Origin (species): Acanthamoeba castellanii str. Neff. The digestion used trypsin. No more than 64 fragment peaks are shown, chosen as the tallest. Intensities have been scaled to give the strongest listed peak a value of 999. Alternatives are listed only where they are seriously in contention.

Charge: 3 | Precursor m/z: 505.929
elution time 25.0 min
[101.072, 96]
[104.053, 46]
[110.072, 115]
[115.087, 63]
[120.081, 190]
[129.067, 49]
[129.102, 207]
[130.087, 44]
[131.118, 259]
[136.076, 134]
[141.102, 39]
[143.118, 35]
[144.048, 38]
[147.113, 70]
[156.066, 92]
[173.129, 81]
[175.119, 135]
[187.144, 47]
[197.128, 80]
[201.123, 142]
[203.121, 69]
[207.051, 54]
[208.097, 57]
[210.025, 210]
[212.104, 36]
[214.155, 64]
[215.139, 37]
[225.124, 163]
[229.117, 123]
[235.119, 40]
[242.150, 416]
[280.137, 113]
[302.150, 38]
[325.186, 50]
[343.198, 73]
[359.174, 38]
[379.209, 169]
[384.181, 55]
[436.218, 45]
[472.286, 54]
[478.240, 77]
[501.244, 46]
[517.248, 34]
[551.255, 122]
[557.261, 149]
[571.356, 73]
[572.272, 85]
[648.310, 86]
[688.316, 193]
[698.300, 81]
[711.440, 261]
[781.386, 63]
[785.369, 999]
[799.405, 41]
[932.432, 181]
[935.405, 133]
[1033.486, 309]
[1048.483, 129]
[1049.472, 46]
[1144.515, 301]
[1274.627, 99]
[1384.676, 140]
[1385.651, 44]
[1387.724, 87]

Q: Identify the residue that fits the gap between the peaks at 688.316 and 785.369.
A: A difference of 97.053 is observed; it matches proline (P), residue mass 97.053.

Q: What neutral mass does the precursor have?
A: 1514.765 Da, from (m/z − 1.00728) × 3.

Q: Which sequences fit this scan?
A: LQIQTFPHGDGFR
P(correct): 0.99

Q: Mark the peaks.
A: 175.119 y1 | 379.209 y3 | 551.255 y5 | 688.316 y6 | 785.369 y7 | 932.432 y8 | 1033.486 y9 | 517.248 y9 2+ | 1274.627 y11 | 242.150 b2 | 384.181 y7-H2O 2+ | 1144.515 y10-NH3 | 572.272 y10-H2O 2+ | 1384.676 y12-H2O | 1385.651 y12-NH3 | 225.124 b2-NH3 | 214.155 a2 | 235.119 internal-PH | 325.186 internal-IQT-H2O | 343.198 internal-IQT | 101.072 imm(Q) | 110.072 imm(H) | 120.081 imm(F)